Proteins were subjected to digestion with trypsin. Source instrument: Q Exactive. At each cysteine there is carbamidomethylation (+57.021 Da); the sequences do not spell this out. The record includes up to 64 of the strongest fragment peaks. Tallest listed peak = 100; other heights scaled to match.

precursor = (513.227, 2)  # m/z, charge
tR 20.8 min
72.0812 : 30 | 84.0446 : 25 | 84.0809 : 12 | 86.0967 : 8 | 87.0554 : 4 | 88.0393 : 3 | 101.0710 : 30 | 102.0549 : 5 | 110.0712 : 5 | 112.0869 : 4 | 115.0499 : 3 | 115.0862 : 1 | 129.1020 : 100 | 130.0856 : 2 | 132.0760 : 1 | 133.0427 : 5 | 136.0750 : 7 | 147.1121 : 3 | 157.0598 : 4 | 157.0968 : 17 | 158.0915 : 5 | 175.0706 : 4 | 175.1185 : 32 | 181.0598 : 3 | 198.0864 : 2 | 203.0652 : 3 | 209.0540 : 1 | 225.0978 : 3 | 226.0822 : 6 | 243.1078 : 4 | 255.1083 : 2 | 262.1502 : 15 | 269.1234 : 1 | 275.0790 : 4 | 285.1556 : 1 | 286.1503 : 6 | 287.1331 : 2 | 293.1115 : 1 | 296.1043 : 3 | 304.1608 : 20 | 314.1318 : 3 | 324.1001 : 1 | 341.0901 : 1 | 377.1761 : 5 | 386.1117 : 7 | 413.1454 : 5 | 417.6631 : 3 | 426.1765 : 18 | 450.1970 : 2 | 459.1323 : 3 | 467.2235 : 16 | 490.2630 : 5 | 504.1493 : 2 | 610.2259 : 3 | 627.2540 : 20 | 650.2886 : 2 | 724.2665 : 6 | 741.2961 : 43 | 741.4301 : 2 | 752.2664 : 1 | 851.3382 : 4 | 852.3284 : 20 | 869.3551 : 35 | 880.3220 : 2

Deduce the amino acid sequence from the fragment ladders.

The precursor ion (m/z 513.227, charge 2+) has a neutral mass of 1024.439 Da.

y fragments, read from the C-terminus, starting with one water and one proton (19.018):
y1 175.1185: +156.1007 = R
y2 304.1608: +129.0423 = E
y3 467.2235: +163.0627 = Y
y4 627.2540: +160.0305 = C(+57.02)
y5 741.2961: +114.0421 = N
y6 869.3551: +128.0590 = Q
Mass difference, last y ion to MH+: 156.09 = maybe R, or G + V; order not shown

Take a proton (1.007) as the start and read the b series from the N-terminus:
b ion 157.0968: +156.0895 = maybe R, or G + V; order not shown
b ion 285.1556: +128.0588 = Q
b ion 851.3382: +566.1826 = a gap, left open
Delta (MH+ - H2O - last b): 156.10 = R

The steps fix <gap 156.0895>QNCYER, where a mass stands for residues that they leave open.

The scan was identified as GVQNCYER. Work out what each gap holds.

156.0895 Da is GV, whose residues add up to 156.090.
Peptide mass: 1024.440 Da (calculated).

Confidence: very high, 99%
Fragment matches:
mz,ion
72.0812,imm(V)
84.0446,imm(E-H2O)
87.0554,imm(N)
101.0710,imm(Q)
102.0549,imm(E)
112.0869,imm(R-NH3)
129.1020,a2
133.0427,imm(C(cam))
136.0750,imm(Y)
157.0968,b2
158.0915,y1-NH3
175.1185,y1
243.1078,QN internal
275.0790,NC internal
285.1556,b3
286.1503,y2-H2O
287.1331,y2-NH3
293.1115,YE internal
296.1043,CY-CO internal
304.1608,y2
314.1318,y4^2
324.1001,CY internal
426.1765,y6-H2O^2
450.1970,y3-NH3
467.2235,y3
610.2259,y4-NH3
627.2540,y4
724.2665,y5-NH3
741.2961,y5
851.3382,b7
852.3284,y6-NH3
869.3551,y6